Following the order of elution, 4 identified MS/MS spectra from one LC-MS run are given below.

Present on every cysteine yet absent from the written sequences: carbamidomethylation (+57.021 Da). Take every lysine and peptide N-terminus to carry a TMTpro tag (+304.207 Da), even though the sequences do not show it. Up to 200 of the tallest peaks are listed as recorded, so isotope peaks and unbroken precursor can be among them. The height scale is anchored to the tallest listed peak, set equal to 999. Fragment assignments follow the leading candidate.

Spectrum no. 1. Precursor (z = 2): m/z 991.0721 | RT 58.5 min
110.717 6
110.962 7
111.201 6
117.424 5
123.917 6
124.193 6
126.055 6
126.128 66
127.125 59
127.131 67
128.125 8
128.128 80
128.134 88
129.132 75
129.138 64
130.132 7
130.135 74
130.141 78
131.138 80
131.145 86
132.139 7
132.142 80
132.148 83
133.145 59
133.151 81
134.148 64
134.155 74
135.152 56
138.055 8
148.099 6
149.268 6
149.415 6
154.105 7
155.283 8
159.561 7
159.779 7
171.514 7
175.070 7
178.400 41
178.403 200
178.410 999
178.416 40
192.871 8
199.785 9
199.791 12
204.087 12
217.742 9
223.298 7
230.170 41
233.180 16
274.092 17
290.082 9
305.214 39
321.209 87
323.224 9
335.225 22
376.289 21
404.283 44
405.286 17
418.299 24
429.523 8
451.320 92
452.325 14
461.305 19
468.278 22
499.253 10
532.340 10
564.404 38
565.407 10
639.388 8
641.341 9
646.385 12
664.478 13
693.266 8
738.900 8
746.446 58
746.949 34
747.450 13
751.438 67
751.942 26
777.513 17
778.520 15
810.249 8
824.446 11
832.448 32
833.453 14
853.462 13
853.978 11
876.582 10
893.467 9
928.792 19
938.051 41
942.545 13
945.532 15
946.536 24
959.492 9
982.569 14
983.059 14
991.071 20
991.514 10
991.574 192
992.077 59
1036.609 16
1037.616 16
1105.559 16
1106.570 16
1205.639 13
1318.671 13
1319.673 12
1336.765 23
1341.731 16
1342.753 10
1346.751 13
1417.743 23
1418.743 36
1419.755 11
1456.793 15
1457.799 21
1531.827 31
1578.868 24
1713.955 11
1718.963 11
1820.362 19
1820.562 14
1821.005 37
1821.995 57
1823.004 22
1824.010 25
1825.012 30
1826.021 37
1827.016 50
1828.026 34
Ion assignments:
reporter	126.128
reporter	127.125
reporter	127.131
reporter	128.125
reporter	128.128
reporter	128.134
reporter	129.132
reporter	129.138
reporter	130.132
reporter	130.135
reporter	130.141
reporter	131.138
reporter	131.145
reporter	132.139
reporter	132.142
reporter	132.148
reporter	133.145
reporter	133.151
reporter	134.148
reporter	134.155
reporter	135.152
tag ion	305.214
a1	376.289
b1	404.283
b1 isotope	405.286
y1	451.320
y1 isotope	452.325
b2	461.305
b3	532.340
y2	564.404
y2 isotope	565.407
b4	646.385
y4	777.513
y4 isotope	778.520
b6	832.448
b6 isotope	833.453
y5	876.582
b7	945.532
precursor-NH3 2+	982.569
precursor 2+	991.071
y6	1036.609
y6 isotope	1037.616
b8	1105.559
b8 isotope	1106.570
b10	1318.671
b10 isotope	1319.673
b11	1417.743
b11 isotope	1418.743
b11 2nd isotope	1419.755
Sequence: VGANGEICVNVLK
Confidence: 0.90
Chemical formula: C74[13C]14H151N19[15N]4O25S
Mass error: -1.4 ppm
Intensity explained: 40%
Bond coverage: 11 of 12
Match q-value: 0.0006
Taxon: Homo sapiens
Measured neutral mass: 1980.130 Da
Termini: one end was not made by the enzyme

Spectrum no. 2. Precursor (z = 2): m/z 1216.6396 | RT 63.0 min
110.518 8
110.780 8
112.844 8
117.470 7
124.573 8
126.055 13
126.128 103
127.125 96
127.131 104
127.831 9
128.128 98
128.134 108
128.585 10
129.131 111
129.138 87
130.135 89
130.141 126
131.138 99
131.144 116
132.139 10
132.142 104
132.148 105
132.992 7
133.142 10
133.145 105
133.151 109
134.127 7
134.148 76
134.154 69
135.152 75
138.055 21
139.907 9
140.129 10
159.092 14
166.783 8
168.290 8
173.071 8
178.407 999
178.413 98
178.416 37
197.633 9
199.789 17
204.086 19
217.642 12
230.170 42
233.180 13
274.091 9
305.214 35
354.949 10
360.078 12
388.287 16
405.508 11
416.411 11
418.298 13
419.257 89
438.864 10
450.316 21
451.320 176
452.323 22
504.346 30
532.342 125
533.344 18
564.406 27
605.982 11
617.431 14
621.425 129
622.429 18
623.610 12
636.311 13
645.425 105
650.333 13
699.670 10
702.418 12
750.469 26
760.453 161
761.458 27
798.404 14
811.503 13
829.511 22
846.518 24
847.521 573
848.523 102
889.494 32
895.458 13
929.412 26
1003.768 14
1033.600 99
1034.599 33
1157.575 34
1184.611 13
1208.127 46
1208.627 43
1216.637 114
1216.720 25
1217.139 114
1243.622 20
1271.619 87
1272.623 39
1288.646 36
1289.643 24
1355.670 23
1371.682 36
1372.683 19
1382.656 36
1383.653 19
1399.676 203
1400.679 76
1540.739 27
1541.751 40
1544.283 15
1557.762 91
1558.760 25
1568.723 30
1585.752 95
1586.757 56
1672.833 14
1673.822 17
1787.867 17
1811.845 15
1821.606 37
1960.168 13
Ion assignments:
reporter	126.128
reporter	127.125
reporter	127.131
reporter	128.128
reporter	128.134
reporter	129.131
reporter	129.138
reporter	130.135
reporter	130.141
reporter	131.138
reporter	131.144
reporter	132.139
reporter	132.142
reporter	132.148
reporter	133.142
reporter	133.145
reporter	133.151
reporter	134.148
reporter	134.154
reporter	135.152
imm. W	159.092
tag ion	305.214
b1	419.257
y1	451.320
y1 isotope	452.323
a2	504.346
b2	532.342
b2 isotope	533.344
y2	564.406
a3	617.431
y3	621.425
y3 isotope	622.429
b3	645.425
y4	750.469
b4	760.453
b4 isotope	761.458
y5-H2O	829.511
y5	847.521
y5 isotope	848.523
b5	889.494
y6	1033.600
y6 isotope	1034.599
b8	1157.575
precursor-NH3 2+	1208.127
precursor-NH3 2+ isotope	1208.627
precursor 2+	1216.637
precursor 2+ isotope	1217.139
a9	1243.622
b9	1271.619
b9 isotope	1272.623
a10	1371.682
a10 isotope	1372.683
b10-NH3	1382.656
b10-NH3 isotope	1383.653
b10	1399.676
b10 isotope	1400.679
a11	1557.762
a11 isotope	1558.760
b11-NH3	1568.723
b11	1585.752
b11 isotope	1586.757
y12	1672.833
y13	1787.867
b13	1811.845
Sequence: NLIDED(-h2o)GNNQWPEGLK
Confidence: 0.85
Chemical formula: C95[13C]14H168N24[15N]4O34
Mass error: +0.7 ppm
Intensity explained: 72%
Bond coverage: 13 of 15
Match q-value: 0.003
Taxon: Homo sapiens
Measured neutral mass: 2431.265 Da

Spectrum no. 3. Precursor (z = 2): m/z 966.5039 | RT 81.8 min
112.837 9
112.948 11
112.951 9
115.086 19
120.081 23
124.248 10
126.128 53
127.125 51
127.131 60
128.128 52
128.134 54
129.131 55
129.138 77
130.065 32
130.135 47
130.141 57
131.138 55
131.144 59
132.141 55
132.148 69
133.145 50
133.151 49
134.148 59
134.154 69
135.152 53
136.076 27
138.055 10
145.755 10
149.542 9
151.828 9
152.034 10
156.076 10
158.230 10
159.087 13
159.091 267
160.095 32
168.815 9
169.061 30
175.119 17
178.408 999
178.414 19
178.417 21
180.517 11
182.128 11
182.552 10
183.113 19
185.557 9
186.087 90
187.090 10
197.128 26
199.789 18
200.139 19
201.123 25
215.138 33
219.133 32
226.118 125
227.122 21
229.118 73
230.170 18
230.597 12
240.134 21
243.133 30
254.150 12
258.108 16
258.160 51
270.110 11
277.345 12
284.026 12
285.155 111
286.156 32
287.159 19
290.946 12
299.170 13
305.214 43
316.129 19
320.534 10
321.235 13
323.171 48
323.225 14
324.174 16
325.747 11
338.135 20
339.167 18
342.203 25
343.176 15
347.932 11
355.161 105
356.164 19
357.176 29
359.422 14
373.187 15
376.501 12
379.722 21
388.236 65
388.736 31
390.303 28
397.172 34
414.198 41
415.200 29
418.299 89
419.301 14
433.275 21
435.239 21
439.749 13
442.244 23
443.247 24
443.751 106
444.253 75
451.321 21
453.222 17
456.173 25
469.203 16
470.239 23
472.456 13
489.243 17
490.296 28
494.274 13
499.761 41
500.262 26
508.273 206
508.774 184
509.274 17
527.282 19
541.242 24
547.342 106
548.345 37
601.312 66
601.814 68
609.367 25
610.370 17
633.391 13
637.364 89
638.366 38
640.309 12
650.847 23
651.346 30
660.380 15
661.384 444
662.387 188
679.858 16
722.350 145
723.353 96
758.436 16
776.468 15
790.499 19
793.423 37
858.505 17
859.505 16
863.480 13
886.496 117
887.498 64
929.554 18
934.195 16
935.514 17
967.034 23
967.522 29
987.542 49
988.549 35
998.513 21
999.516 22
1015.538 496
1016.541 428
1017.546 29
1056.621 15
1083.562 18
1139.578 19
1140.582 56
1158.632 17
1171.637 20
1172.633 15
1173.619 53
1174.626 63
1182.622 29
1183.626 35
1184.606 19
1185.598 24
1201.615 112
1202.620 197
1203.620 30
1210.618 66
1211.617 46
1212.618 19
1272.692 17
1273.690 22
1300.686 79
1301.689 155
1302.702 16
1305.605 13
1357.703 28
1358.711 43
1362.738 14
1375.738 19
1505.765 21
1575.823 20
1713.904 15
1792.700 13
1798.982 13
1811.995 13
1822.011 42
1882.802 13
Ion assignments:
reporter	126.128
reporter	127.125
reporter	127.131
reporter	128.128
reporter	128.134
reporter	129.131
reporter	129.138
reporter	130.135
reporter	130.141
reporter	131.138
reporter	131.144
reporter	132.141
reporter	132.148
reporter	133.145
reporter	133.151
reporter	134.148
reporter	134.154
reporter	135.152
imm. W	159.091
imm. W isotope	160.095
y2-H2O	201.123
y2	219.133
int(VGQ)	285.155
int(VGQ) isotope	286.156
tag ion	305.214
int(QVE-H2O)	339.167
int(VEI)	342.203
int(WVG)	343.176
int(PQE)	355.161
int(PQE) isotope	356.164
int(QVE)	357.176
a1	390.303
int(GQVE)	414.198
int(EWV)	415.200
b1	418.299
b1 isotope	419.301
int(ENPQ)	469.203
int(PQEW)	541.242
b2	547.342
b2 isotope	548.345
a3	633.391
int(PQEWV)	640.309
b3	661.384
b3 isotope	662.387
b4	758.436
a5	858.505
a5 isotope	859.505
b5	886.496
b5 isotope	887.498
a6	987.542
a6 isotope	988.549
b6-NH3	998.513
b6-NH3 isotope	999.516
b6	1015.538
b6 isotope	1016.541
b6 2nd isotope	1017.546
a7	1173.619
a7 isotope	1174.626
b7	1201.615
a8	1272.692
a8 isotope	1273.690
b8	1300.686
b9	1357.703
b9 isotope	1358.711
Sequence: LENPQEWVGQVEIS
Confidence: 0.99
Chemical formula: C80[13C]7H135N19[15N]2O28
Mass error: -1.5 ppm
Intensity explained: 47%
Bond coverage: 10 of 13
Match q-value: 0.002
Taxon: Homo sapiens
Measured neutral mass: 1930.993 Da
Termini: one end was not made by the enzyme

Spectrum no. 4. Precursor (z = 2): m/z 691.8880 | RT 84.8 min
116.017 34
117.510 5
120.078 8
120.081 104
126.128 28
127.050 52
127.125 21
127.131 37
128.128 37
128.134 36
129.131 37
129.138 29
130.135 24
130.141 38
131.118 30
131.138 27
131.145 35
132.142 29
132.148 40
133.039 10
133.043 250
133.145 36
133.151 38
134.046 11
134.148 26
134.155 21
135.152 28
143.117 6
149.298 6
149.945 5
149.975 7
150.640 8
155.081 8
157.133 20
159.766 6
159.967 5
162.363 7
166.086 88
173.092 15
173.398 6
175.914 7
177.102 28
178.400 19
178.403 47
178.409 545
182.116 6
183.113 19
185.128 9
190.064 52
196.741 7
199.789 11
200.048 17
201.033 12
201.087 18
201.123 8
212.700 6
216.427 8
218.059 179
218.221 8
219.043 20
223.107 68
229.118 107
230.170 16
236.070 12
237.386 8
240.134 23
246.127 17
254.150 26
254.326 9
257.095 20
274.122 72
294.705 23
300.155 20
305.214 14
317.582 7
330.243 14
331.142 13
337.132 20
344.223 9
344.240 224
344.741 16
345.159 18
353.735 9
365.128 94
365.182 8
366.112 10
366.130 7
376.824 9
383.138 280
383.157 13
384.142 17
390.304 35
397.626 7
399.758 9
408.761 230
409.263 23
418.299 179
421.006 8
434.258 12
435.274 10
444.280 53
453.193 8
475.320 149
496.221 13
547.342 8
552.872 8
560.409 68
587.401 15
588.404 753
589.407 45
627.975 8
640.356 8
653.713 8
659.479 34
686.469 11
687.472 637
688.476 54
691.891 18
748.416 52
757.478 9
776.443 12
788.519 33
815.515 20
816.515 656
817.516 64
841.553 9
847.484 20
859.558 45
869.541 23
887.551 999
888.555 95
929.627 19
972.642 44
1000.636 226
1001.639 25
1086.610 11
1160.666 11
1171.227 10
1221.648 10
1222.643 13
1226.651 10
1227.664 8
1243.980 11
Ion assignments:
imm. F	120.081
reporter	126.128
reporter	127.125
reporter	127.131
reporter	128.128
reporter	128.134
reporter	129.131
reporter	129.138
reporter	130.135
reporter	130.141
reporter	131.138
reporter	131.145
reporter	132.142
reporter	132.148
imm. C(cam)	133.043
reporter	133.145
reporter	133.151
imm. C(cam) isotope	134.046
reporter	134.148
reporter	134.155
reporter	135.152
int(AL-CO)	157.133
y1	166.086
int(EA-CO)	173.092
int(AL)	185.128
int(CG-CO)	190.064
int(EA)	201.087
int(VE-CO)	201.123
int(CG)	218.059
y2	223.107
int(VE)	229.118
int(LC-CO)	246.127
int(LC)	274.122
int(VEA)	300.155
tag ion	305.214
int(LCG)	331.142
int(ALC)	345.159
y3-H2O	365.128
y3-H2O isotope	366.130
y3	383.138
y3 isotope	384.142
a1	390.304
b1	418.299
b2	475.320
y4	496.221
a3	560.409
b3	588.404
b3 isotope	589.407
a4	659.479
b4	687.472
b4 isotope	688.476
precursor 2+	691.891
a5	788.519
b5	816.515
b5 isotope	817.516
a6	859.558
b6-H2O	869.541
b6	887.551
b6 isotope	888.555
a7	972.642
b7	1000.636
b7 isotope	1001.639
b8	1160.666
Sequence: IGLVEALCGF
Confidence: 0.99
Chemical formula: C57[13C]7H104N12[15N]2O17S
Mass error: +1.0 ppm
Intensity explained: 75%
Bond coverage: 9 of 9
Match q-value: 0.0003
Taxon: Homo sapiens
Measured neutral mass: 1381.761 Da
Termini: one end was not made by the enzyme

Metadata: Organism(s): Homo sapiens. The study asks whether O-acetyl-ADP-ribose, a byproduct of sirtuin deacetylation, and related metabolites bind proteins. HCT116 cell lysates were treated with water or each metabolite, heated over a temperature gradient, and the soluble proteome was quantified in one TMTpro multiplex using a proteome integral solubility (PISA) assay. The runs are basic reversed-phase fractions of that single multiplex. Sample details: strain: HCT116; material: cell lysate; extract: soluble fraction after 48-58 °C heat gradient; multiplexed treatments: water control, O-acetyl-ADP-ribose, ADP-ribose, nicotinamide, NAD, AMP (1 mM each). The protease here was trypsin. Precursors were fragmented using HCD; instrument: Orbitrap Fusion Lumos.